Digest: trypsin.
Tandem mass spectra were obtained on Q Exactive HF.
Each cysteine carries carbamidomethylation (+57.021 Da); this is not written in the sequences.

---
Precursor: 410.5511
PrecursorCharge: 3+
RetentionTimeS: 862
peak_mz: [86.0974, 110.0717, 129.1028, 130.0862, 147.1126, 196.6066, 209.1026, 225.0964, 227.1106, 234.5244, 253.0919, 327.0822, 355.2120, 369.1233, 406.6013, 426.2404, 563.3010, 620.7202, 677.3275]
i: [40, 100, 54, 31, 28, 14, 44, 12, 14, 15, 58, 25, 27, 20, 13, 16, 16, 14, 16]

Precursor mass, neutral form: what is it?
Applying (m/z − 1.00728) × 3 yields 1228.631 Da.

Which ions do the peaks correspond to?
147.1126 [y_1], 355.2120 [y_3], 426.2404 [y_4], 563.3010 [y_5], 253.0919 [b_2], 129.1028 [y_1-H2O], 130.0862 [y_1-NH3], 225.0964 [a_2], 209.1026 [internal HA], 86.0974 [Imm-L/I], 110.0717 [Imm-H]

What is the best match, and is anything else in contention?
DHTTVIHAHAK (prob. 99%)

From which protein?
Chromosomal replication initiator protein DnaA (dnaA, Q04N63, Streptococcus pneumoniae), residues 420 to 430.